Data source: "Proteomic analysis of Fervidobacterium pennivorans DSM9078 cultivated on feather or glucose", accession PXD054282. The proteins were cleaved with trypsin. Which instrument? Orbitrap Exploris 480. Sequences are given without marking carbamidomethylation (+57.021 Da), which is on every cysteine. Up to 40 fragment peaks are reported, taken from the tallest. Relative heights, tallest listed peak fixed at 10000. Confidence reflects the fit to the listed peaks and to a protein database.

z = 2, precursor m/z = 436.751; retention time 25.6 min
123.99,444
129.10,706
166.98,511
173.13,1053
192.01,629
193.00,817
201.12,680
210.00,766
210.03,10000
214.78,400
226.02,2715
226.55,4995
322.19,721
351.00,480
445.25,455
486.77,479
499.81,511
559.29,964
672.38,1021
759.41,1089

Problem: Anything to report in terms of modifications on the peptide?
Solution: No, nothing to report.

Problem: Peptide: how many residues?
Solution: A total of 9 residues.

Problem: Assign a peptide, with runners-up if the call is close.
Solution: ISLNGAAAR
ID confidence: 99%

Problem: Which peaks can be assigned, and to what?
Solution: 759.41 = y_8, 173.13 = a_2, 672.38 = y_7, 559.29 = y_6, 201.12 = b_2, 445.25 = y_5

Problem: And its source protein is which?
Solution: Aspartate 1-decarboxylase (panD, H9UDJ1), residues 69 to 77.

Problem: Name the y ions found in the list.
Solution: y5, y6, y7 and y8.

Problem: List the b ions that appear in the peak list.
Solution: b2.

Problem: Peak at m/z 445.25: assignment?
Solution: It is y_5 at m/z 445.25: the last 5 residues (GAAAR), charge 1+.